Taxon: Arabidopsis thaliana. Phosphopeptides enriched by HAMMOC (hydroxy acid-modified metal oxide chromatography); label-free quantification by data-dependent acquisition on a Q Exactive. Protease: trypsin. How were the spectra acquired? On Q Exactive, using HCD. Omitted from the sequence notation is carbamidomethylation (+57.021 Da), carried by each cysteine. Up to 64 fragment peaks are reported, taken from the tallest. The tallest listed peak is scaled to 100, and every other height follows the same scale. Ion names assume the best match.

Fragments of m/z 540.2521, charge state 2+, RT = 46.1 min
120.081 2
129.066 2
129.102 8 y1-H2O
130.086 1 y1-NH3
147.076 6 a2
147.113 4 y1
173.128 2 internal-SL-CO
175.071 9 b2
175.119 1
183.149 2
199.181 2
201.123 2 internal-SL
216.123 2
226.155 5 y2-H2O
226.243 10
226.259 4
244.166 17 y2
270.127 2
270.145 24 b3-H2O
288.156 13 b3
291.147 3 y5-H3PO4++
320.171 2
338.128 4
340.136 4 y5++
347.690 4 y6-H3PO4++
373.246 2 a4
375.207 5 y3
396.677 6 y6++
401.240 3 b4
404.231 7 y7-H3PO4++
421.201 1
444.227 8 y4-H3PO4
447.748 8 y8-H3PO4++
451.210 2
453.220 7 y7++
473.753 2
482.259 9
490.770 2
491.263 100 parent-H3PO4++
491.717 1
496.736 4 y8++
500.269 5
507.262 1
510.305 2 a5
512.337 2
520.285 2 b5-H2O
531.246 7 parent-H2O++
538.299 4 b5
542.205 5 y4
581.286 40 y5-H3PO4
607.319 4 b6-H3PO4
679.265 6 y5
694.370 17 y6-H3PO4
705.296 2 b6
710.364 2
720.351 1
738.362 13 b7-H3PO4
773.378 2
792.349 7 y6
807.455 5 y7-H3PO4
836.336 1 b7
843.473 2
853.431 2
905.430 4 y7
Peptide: SSLLHS[Phospho]MPK (secure, 99%)
Modified residues: phosphorylation on S6; Elemental formula: C43H75N12O16PS; Explained intensity: 85%; Neutral mass: 1078.490 Da